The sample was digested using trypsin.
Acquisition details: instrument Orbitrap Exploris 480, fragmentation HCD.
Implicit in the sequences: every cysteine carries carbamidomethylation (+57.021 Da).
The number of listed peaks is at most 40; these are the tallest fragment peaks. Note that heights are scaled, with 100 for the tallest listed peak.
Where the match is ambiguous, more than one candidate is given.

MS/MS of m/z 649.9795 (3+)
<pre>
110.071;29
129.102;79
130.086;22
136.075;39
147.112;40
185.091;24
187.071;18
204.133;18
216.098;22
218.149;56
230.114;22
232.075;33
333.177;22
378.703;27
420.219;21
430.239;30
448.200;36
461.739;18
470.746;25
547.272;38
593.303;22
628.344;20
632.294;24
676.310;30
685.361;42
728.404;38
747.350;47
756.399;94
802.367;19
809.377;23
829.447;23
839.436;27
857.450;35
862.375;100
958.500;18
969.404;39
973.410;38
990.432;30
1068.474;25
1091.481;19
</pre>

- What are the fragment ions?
  y8 = 862.375, b8 = 756.399, y1-H2O = 129.102, y2 = 218.149, y7 = 747.350, b7 = 685.361, y1 = 147.112, a8 = 728.404, y5 = 547.272, y9-NH3 = 973.410, y4 = 448.200, b9 = 857.450, y9 = 990.432, b4 = 430.239, y6 = 676.310, b8^2 = 378.703, b9-H2O = 839.436, b10-H2O^2 = 470.746, y12^2 = 632.294, a9 = 829.447, y16^2 = 809.377, y3 = 333.177, y1-NH3 = 130.086, internal-TQ = 230.114, b9-H2O^2 = 420.219, b6 = 628.344, y10 = 1091.481, internal-DA = 187.071, b10 = 958.500

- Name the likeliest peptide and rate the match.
  1) SSRVPTGATTQDAEVDDAK [99%]